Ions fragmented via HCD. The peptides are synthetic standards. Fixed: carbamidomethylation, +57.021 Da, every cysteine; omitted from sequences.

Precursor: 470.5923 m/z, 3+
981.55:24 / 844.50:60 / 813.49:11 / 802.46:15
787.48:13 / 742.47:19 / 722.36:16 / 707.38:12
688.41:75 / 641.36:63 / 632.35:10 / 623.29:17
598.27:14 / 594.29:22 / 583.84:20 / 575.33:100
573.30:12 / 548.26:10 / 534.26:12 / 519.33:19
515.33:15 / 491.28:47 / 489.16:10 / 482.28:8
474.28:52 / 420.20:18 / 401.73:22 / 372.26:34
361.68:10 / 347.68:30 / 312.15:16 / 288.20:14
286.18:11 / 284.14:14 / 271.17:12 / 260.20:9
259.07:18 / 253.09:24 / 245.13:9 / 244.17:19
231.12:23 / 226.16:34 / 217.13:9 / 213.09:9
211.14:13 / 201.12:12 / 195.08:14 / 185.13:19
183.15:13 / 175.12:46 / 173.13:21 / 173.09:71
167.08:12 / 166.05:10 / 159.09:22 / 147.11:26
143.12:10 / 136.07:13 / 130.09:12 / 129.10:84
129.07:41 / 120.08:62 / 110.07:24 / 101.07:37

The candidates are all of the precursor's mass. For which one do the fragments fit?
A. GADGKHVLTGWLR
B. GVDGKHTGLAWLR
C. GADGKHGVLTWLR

Select C (GADGKHGVLTWLR). b and y ions with a match: 10 for A, 4 for B and 16 for C.

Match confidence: 99%
What each peak is: y1 at 175.12 | y2 at 288.20 | y3 at 474.28 | y4 at 575.33 | y5 at 688.41 | y6 at 787.48 | y7 at 844.50 | y8 at 981.55 | y8(2+) at 491.28 | y10(2+) at 583.84 | y11(2+) at 641.36 | b2 at 129.07 | b7 at 623.29 | b7(2+) at 312.15 | b8 at 722.36 | b8(2+) at 361.68 | y2-17 at 271.17 | y8-18(2+) at 482.28 | y11-18(2+) at 632.35 | b6-18 at 548.26 | a2 at 101.07 | Imm-H at 110.07 | Imm-W at 159.09